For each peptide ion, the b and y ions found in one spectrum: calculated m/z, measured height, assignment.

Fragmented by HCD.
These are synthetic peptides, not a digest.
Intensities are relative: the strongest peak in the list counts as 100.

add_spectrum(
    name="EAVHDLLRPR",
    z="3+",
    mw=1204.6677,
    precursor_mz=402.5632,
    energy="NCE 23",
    peaks=[
    (175.119, 3, "y1"),
    (201.087, 14, "b2"),
    (272.172, 3, "y2"),
    (300.155, 2, "b3"),
    (327.724, 31, "y5++"),
    (385.238, 42, "y6++"),
    (437.214, 1, "b4"),
    (453.767, 100, "y7++"),
    (503.301, 86, "y8++"),
    (516.285, 2, "b9++"),
    (538.820, 17, "y9++"),
    (552.241, 3, "b5"),
    (654.441, 1, "y5")
]
)

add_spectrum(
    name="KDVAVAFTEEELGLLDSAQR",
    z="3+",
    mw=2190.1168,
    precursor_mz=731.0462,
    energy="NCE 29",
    peaks=[
    (175.119, 14, "y1"),
    (244.129, 1, "b2"),
    (303.178, 4, "y2"),
    (343.198, 3, "b3"),
    (345.182, 2, "y6++"),
    (374.215, 5, "y3"),
    (414.235, 4, "b4"),
    (461.247, 19, "y4"),
    (486.777, 2, "y9++"),
    (513.303, 15, "b5"),
    (545.774, 2, "b10++"),
    (576.274, 45, "y5"),
    (584.340, 7, "b6"),
    (610.296, 6, "b11++"),
    (666.838, 1, "b12++"),
    (689.358, 39, "y6"),
    (695.348, 5, "b13++"),
    (731.409, 100, "b7"),
    (802.442, 13, "y7"),
    (832.456, 4, "b8"),
    (859.463, 47, "y8"),
    (961.499, 6, "b9"),
    (972.547, 8, "y9"),
    (1090.542, 5, "b10"),
    (1101.590, 3, "y10"),
    (1219.584, 13, "b11"),
    (1389.690, 3, "b13")
]
)

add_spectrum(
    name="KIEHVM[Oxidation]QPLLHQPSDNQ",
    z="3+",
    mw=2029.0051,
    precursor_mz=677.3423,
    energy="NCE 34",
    peaks=[
    (147.076, 100, "y1"),
    (242.186, 5, "b2"),
    (254.648, 2, "b4++"),
    (261.119, 21, "y2"),
    (304.182, 7, "b5++"),
    (371.229, 11, "b3"),
    (376.146, 2, "y3"),
    (377.699, 31, "b6++"),
    (441.729, 34, "b7++"),
    (490.255, 18, "b8++"),
    (508.288, 43, "b4"),
    (546.797, 18, "b9++"),
    (560.231, 18, "y5"),
    (603.339, 10, "b10++"),
    (607.356, 36, "b5"),
    (671.869, 41, "b11++"),
    (735.898, 53, "b12++"),
    (754.392, 20, "b6"),
    (825.349, 3, "y7"),
    (827.940, 4, "b14++"),
    (830.399, 3, "y14++"),
    (882.450, 20, "b7"),
    (885.454, 16, "b15++"),
    (938.433, 3, "y8"),
    (942.475, 13, "b16++"),
    (1092.587, 8, "b9"),
    (1148.569, 5, "y10"),
    (1205.671, 19, "b10"),
    (1342.730, 7, "b11")
]
)

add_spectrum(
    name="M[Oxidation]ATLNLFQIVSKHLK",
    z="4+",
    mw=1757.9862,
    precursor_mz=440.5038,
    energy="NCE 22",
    peaks=[
    (147.113, 6, "y1"),
    (219.080, 7, "b2"),
    (320.127, 5, "b3"),
    (356.229, 5, "y6++"),
    (367.226, 13, "y9+++"),
    (404.920, 17, "y10+++"),
    (412.771, 27, "y7++"),
    (433.212, 6, "b4"),
    (476.801, 60, "y8++"),
    (547.254, 29, "b5"),
    (550.335, 100, "y9++"),
    (606.877, 30, "y10++"),
    (612.383, 7, "y5"),
    (660.339, 12, "b6"),
    (663.898, 4, "y11++"),
    (711.451, 8, "y6"),
    (824.535, 5, "y7")
]
)

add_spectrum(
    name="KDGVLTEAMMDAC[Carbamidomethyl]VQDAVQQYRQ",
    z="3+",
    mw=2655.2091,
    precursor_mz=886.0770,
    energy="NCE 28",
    peaks=[
    (147.076, 100, "y1"),
    (244.129, 13, "b2"),
    (303.178, 28, "y2"),
    (400.219, 15, "b4"),
    (466.241, 26, "y3"),
    (513.303, 9, "b5"),
    (594.299, 27, "y4"),
    (596.273, 10, "b11++"),
    (722.358, 48, "y5"),
    (814.430, 18, "b8"),
    (821.426, 30, "y6"),
    (892.464, 25, "y7"),
    (945.471, 10, "b9"),
    (1007.490, 29, "y8"),
    (1076.511, 10, "b10"),
    (1135.549, 31, "y9"),
    (1191.538, 9, "b11"),
    (1234.617, 9, "y10"),
    (1262.576, 12, "b12")
]
)

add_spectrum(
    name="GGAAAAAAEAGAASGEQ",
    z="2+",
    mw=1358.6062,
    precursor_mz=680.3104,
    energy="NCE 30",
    peaks=[
    (115.050, 1, "b2"),
    (147.076, 100, "y1"),
    (186.087, 12, "b3"),
    (257.124, 21, "b4"),
    (276.119, 10, "y2"),
    (328.162, 28, "b5"),
    (333.140, 13, "y3"),
    (399.199, 37, "b6"),
    (420.173, 26, "y4"),
    (470.236, 33, "b7"),
    (491.210, 17, "y5"),
    (541.273, 16, "b8"),
    (562.247, 6, "y6"),
    (619.268, 12, "y7"),
    (670.315, 15, "b9"),
    (690.305, 14, "y8"),
    (741.353, 8, "b10"),
    (798.374, 10, "b11"),
    (819.348, 6, "y9"),
    (869.411, 11, "b12"),
    (890.385, 5, "y10"),
    (940.448, 6, "b13"),
    (961.422, 3, "y11"),
    (1027.480, 2, "b14"),
    (1032.459, 2, "y12"),
    (1084.502, 1, "b15"),
    (1103.496, 1, "y13"),
    (1213.544, 2, "b16")
]
)

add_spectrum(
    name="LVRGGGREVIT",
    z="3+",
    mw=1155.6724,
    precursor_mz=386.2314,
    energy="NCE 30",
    peaks=[
    (120.066, 46, "y1"),
    (213.160, 2, "b2"),
    (233.150, 1, "y2"),
    (348.717, 9, "b7++"),
    (369.261, 2, "b3"),
    (413.238, 100, "b8++"),
    (462.772, 100, "b9++"),
    (472.767, 3, "y9++"),
    (483.304, 1, "b5"),
    (519.314, 28, "b10++"),
    (522.301, 8, "y10++"),
    (540.325, 1, "b6"),
    (825.469, 1, "b8"),
    (924.537, 2, "b9")
]
)

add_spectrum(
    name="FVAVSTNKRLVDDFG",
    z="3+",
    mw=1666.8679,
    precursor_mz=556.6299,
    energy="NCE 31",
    peaks=[
    (223.108, 8, "y2"),
    (247.144, 27, "b2"),
    (318.181, 11, "b3"),
    (417.250, 1, "b4"),
    (453.162, 1, "y4"),
    (532.280, 1, "y9++"),
    (552.230, 1, "y5"),
    (558.830, 1, "b10++"),
    (582.804, 3, "y10++"),
    (626.320, 16, "y11++"),
    (665.878, 2, "b12++"),
    (675.854, 13, "y12++"),
    (711.373, 100, "y13++"),
    (723.391, 31, "b13++"),
    (760.907, 13, "y14++"),
    (821.415, 2, "y7"),
    (949.510, 2, "y8"),
    (1063.553, 2, "y9"),
    (1164.601, 2, "y10"),
    (1251.633, 5, "y11")
]
)

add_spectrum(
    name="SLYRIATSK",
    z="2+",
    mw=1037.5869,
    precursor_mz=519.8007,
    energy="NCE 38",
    peaks=[
    (147.113, 87, "y1"),
    (201.123, 31, "b2"),
    (234.145, 78, "y2"),
    (260.648, 6, "b4++"),
    (317.190, 6, "b5++"),
    (335.193, 26, "y3"),
    (352.708, 2, "b6++"),
    (364.187, 6, "b3"),
    (403.232, 1, "b7++"),
    (406.230, 13, "y4"),
    (419.743, 8, "y7++"),
    (476.285, 12, "y8++"),
    (519.314, 12, "y5"),
    (520.288, 100, "b4"),
    (633.372, 28, "b5"),
    (675.415, 16, "y6"),
    (704.409, 53, "b6"),
    (805.457, 44, "b7"),
    (838.478, 75, "y7"),
    (892.489, 22, "b8"),
    (951.562, 6, "y8")
]
)

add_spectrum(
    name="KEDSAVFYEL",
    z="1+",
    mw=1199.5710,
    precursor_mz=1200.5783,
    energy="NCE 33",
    peaks=[
    (258.145, 33, "b2"),
    (373.172, 78, "b3"),
    (460.204, 16, "b4"),
    (531.241, 67, "b5"),
    (630.309, 100, "b6"),
    (777.378, 61, "b7"),
    (940.441, 35, "b8"),
    (1069.484, 22, "b9")
]
)